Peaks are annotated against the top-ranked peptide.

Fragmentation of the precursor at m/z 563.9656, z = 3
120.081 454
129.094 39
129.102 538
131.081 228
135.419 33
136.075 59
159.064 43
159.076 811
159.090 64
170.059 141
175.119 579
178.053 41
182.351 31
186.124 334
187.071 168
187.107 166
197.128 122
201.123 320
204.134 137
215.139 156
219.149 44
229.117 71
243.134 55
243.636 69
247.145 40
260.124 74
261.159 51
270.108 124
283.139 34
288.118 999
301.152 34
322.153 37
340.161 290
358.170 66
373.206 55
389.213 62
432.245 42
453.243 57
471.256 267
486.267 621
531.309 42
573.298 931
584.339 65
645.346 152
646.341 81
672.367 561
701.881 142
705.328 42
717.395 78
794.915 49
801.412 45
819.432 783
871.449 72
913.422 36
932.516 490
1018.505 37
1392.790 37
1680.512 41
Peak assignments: 175.119 -> y1 +R; 389.213 -> y3 +VD; 486.267 -> y4 +P; 243.636 -> y4 2+; 573.298 -> y5 +S; 672.367 -> y6 +V; 819.432 -> y7 +F; 932.516 -> y8 +I; 645.346 -> y12 2+; 701.881 -> y13 2+ +I; 794.915 -> y15 2+ +GE; 159.076 -> b2 +TG; 288.118 -> b3 +E; 871.449 -> b9; 1018.505 -> b10 +F; 270.108 -> b3-H2O; 131.081 -> a2; 260.124 -> a3; 186.124 -> GK internal; 187.071 -> GE internal; 187.107 -> VS internal; 197.128 -> PV internal; 215.139 -> EI-CO internal; 219.149 -> FV-CO internal; 243.134 -> EI internal; 247.145 -> FV internal; 261.159 -> IF internal; 301.152 -> DGK internal; 358.170 -> GDGK internal; 120.081 -> imm(F)
Match: TGEIGDGKIFVSPVDR (near certain)
PTMs: none
Theoretical neutral mass: 1688.8733 Da
Intensity explained: 75%
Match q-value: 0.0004
Precursor neutral mass: 1688.875 Da
Order not shown by the fragments: G5-K8, V14-D15

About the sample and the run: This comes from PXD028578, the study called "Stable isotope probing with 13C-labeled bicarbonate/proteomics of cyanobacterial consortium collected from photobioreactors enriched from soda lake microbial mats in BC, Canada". Organism of origin: Phormidium sp. OSCR. Sample details: material: cell pellet; treatment: 13C-bicarbonate (2% 13C); setting: stirred photobioreactor, 16:8 h light:dark. The digestion used trypsin. MS2 spectra: HCD, acquired on Q Exactive.